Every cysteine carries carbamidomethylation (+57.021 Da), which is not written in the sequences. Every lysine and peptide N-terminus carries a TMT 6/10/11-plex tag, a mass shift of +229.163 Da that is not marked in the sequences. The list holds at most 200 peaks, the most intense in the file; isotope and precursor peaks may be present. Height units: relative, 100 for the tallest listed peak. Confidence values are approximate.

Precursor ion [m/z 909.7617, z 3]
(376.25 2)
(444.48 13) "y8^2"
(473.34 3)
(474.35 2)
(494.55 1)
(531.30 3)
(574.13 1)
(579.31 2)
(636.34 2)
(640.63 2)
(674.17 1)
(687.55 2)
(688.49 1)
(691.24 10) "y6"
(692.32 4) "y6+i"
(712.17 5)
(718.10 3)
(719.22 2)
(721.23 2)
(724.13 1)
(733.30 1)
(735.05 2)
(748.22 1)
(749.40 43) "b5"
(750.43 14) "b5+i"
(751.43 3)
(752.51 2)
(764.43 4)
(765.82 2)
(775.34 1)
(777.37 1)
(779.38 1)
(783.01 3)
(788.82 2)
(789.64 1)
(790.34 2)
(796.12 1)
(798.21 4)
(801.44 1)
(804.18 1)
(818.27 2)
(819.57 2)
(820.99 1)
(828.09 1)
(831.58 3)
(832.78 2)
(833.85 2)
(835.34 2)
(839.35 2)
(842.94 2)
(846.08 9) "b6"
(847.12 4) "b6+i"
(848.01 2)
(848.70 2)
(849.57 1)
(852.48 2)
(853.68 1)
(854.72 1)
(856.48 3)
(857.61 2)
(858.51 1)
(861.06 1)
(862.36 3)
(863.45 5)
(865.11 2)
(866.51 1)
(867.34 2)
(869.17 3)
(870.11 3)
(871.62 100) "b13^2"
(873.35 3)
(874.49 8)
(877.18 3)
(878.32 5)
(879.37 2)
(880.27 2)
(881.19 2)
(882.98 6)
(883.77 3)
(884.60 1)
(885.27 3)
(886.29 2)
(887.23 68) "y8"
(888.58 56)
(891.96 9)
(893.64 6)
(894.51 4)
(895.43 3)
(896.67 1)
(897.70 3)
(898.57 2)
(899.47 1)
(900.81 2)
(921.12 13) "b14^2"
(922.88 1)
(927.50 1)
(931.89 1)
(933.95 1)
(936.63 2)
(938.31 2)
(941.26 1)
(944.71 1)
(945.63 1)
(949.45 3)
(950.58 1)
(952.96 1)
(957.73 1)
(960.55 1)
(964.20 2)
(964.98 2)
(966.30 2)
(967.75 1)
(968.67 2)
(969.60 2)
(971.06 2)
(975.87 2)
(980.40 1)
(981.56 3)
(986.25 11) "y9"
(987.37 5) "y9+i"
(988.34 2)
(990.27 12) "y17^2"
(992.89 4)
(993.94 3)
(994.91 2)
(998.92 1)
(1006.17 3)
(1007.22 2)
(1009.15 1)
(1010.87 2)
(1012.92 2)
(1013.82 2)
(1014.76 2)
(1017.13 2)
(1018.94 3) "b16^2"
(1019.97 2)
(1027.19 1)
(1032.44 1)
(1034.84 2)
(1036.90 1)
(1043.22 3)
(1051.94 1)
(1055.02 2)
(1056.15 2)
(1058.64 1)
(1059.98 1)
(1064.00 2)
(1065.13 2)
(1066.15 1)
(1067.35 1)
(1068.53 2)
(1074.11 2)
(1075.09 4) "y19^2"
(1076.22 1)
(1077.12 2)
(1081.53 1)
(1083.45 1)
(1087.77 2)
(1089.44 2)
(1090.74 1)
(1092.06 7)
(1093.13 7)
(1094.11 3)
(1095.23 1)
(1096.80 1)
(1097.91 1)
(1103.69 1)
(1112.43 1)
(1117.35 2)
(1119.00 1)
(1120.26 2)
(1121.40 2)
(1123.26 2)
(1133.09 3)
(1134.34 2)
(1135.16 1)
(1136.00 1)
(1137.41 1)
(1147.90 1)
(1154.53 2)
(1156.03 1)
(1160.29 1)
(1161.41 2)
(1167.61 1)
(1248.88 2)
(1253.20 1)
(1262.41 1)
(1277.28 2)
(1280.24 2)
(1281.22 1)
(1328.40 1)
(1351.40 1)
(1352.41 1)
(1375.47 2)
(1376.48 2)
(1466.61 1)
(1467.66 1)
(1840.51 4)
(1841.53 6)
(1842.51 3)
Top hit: TFTGLPCNCADQFVPVCGQNGR (firm, 99%)
Molecular formula: C112[13C]4H180N33[15N]O36S3
Matched intensity: 41%
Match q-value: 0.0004
Protein: Reversion-inducing cysteine-rich protein with Kazal motifs (RECK, O95980)
Location: 627-648
Neutral mass: 2726.263 Da

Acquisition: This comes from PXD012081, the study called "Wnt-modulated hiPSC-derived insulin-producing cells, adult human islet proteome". organism=Homo sapiens. Conditions of this sample: run type: fraction series; material: hiPSC-derived pancreatic endocrine cells and adult pancreatic islets (mixed in TMT pool); extract: basic pH reversed-phase peptide fraction. The digesting enzyme was trypsin. The peptide ions were fragmented by CID; the mass spectrometer was Orbitrap Fusion. Fragment m/z values are accurate only to about 0.5.